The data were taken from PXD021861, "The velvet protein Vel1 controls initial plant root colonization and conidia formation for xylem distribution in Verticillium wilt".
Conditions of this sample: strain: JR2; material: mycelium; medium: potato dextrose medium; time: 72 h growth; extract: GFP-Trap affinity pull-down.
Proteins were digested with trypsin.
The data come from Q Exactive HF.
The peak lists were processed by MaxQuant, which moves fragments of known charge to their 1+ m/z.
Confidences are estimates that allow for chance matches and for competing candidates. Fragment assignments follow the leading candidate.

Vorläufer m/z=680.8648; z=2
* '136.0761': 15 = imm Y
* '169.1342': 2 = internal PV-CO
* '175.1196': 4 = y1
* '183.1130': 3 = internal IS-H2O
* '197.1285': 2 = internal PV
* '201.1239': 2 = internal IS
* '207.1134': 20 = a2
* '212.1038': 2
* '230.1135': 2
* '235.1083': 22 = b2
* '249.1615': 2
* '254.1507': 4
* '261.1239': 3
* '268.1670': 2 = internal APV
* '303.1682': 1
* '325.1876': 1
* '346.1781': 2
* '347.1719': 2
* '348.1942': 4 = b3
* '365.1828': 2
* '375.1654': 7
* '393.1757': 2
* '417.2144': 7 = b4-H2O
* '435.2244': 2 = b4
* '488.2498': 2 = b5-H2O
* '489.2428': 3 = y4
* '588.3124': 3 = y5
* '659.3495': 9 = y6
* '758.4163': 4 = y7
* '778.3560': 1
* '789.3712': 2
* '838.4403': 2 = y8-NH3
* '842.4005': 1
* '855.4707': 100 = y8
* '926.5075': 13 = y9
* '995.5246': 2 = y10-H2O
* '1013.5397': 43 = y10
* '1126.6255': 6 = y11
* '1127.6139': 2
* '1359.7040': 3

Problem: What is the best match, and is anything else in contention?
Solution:
  AYISAPVAVNAER	0.99

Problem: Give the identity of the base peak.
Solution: The ion at m/z 855.4707 is y8, corresponding to the last 8 residues (PVAVNAER), charge 1+.

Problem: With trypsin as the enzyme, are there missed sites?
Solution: No site was missed.